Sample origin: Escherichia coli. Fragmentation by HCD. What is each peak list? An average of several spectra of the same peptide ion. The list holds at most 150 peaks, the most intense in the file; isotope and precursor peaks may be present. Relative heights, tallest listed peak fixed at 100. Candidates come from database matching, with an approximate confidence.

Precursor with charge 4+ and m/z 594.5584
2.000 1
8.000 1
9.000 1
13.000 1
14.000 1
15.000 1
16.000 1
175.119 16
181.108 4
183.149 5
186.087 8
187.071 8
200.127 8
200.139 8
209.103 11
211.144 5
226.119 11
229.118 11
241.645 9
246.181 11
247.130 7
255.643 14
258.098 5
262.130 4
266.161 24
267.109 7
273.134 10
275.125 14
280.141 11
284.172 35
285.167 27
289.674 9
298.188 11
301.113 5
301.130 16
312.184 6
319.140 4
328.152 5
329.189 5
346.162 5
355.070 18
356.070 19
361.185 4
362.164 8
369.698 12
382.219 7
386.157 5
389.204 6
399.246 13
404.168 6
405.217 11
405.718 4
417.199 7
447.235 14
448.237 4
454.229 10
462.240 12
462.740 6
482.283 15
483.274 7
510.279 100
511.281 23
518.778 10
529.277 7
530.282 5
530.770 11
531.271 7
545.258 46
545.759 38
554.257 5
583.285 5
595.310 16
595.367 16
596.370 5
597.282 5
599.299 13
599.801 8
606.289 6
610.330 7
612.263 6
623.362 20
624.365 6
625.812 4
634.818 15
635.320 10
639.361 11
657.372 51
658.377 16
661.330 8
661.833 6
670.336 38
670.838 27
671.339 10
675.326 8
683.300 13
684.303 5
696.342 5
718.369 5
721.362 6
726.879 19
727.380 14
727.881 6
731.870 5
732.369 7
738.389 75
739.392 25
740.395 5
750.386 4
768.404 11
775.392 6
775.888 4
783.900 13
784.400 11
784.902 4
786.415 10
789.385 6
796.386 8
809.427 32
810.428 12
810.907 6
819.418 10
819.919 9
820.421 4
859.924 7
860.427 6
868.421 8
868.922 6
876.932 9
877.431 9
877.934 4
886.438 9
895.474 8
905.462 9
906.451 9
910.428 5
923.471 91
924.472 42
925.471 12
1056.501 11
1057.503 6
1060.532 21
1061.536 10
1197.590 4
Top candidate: GARPQIDANLAAHHHEPLYHK 0.99
Monoisotopic mass: 2374.2043 Da
Intensity explained: 76%
Taxon: Escherichia coli
Order not fixed by the main ion series: G1-R3, P17-L18, H20-K21
Matched peaks: AH-CO internal 181.11, PL-CO internal 183.15, AN internal 186.09, DA internal 187.07, AH internal 209.10, PL internal 211.14, PQ internal 226.12, ID internal 229.12, b5-NH3 2+ 247.13, b5 2+ 255.64, y2-H2O 266.16, HE internal 267.11, YH-CO internal 273.13, HH internal 275.13, AAH internal 280.14, y2 284.17, b3 285.17, DAN internal 301.11, YH internal 301.13, b6 2+ 312.18, y5 2+ 329.19, AHH internal 346.16, b7-NH3 2+ 361.19, b7 2+ 369.70, b4 382.22, HHE-H2O internal 386.16, HHE internal 404.17, b8 2+ 405.22, b8 2+ iso1 405.72, AAHH internal 417.20, y3 447.24, y3 iso1 448.24, PQID internal 454.23, b9 2+ 462.24, b9 2+ iso1 462.74, a5 482.28, b5 510.28, b5 iso1 511.28, b10 2+ 518.78, y8 2+ 530.77, y8 2+ iso1 531.27, a6 595.37, a6 iso1 596.37, y9 2+ 599.30, y9 2+ iso1 599.80, b6 623.36, b6 iso1 624.37, y10-H2O 2+ 625.81, y10 2+ 634.82, y10 2+ iso1 635.32, y5 657.37, y5 iso1 658.38, y11-H2O 2+ 661.33, y11-H2O 2+ iso1 661.83, y11 2+ 670.34, y11 2+ iso1 670.84, y11 2+ iso2 671.34, b14-NH3 2+ 718.37, b7-NH3 721.36, b14 2+ 726.88, b14 2+ iso1 727.38, b14 2+ iso2 727.88, b7 738.39, b7 iso1 739.39, b7 iso2 740.40, y6-H2O 768.40, y13-NH3 2+ 775.39, y13-NH3 2+ iso1 775.89, y13 2+ 783.90, y13 2+ iso1 784.40, y13 2+ iso2 784.90, y6 786.42, b8 809.43, b8 iso1 810.43, y14-NH3 2+ 810.91, y14 2+ 819.42, y14 2+ iso1 819.92, y14 2+ iso2 820.42, b16 2+ 859.92, b16 2+ iso1 860.43, y15-NH3 2+ 868.42, y15-NH3 2+ iso1 868.92, y15 2+ 876.93, y15 2+ iso1 877.43, y15 2+ iso2 877.93, a9 895.47, b9-H2O 905.46, b9-NH3 906.45, b9 923.47, b9 iso1 924.47, b9 iso2 925.47, y8 1060.53, y8 iso1 1061.54, y9 1197.59